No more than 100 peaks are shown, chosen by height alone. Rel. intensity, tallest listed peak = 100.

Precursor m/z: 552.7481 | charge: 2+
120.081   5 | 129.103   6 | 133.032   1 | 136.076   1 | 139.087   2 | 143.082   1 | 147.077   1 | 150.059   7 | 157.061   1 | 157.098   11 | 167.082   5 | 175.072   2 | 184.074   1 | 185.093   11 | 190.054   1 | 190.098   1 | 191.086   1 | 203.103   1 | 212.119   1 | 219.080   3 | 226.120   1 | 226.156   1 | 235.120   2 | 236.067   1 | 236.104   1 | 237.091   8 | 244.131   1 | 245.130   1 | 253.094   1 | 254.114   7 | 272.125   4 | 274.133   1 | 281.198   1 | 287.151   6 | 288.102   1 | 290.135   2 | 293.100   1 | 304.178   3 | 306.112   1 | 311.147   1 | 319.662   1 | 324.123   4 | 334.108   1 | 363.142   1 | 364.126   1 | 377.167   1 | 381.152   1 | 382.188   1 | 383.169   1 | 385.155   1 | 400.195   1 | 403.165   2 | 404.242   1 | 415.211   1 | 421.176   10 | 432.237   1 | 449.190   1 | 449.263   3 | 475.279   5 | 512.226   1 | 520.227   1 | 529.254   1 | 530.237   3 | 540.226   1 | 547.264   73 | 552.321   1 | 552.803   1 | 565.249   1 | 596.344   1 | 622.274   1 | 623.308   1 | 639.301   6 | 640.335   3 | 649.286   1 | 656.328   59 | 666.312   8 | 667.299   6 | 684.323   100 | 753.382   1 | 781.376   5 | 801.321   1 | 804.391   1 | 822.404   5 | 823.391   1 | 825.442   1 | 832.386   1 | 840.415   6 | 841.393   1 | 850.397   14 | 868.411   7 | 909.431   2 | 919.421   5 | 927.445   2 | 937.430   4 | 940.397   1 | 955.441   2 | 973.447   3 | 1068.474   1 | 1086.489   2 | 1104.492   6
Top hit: FRQDHPSSM
Match confidence: high, 99%
PTMs: none
Formula: C46H69N15O15S
Protein: RNA-binding protein EWS (EWSR1, Q01844)
Protein's organism: Homo sapiens
Measured neutral mass: 1103.482 Da
Residues whose order the peaks leave open: F1-R2
Peaks accounted for: 150.06 y1; 237.09 y2; 324.12 y3; 421.18 y4; 801.32 y7; 304.18 b2; 432.24 b3; 547.26 b4; 274.13 b4^2; 684.32 b5; 781.38 b6; 868.41 b7; 955.44 b8; 219.08 y2-H2O; 306.11 y3-H2O; 403.17 y4-H2O; 540.23 y5-H2O; 940.40 y8-NH3; 287.15 b2-NH3; 415.21 b3-NH3; 529.25 b4-H2O; 530.24 b4-NH3; 666.31 b5-H2O; 667.30 b5-NH3; 382.19 b6-H2O^2; 850.40 b7-H2O; 937.43 b8-H2O; 404.24 a3; 656.33 a5; 753.38 a6; 840.42 a7; 927.45 a8; 1104.49 precursor; 147.08 internal SS-CO; 157.06 internal SS-H2O; 157.10 internal PS-CO; 167.08 internal PS-H2O; 175.07 internal SS; 185.09 internal PS; 235.12 internal HP; 253.09 internal DH; 254.11 internal PSS-H2O; 272.13 internal PSS; 381.15 internal QDH; 400.20 internal RQD; 120.08 Imm-F

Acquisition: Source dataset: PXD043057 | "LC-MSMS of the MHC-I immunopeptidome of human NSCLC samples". Species: Homo sapiens. Recorded for this sample: material: lung tumor tissue; clinical group: non-small cell lung carcinoma; extract: MHC class I immunoprecipitation (W6/32), eluted peptides. The peptides were analyzed without enzymatic digestion. What were the spectra measured on? orbitrap.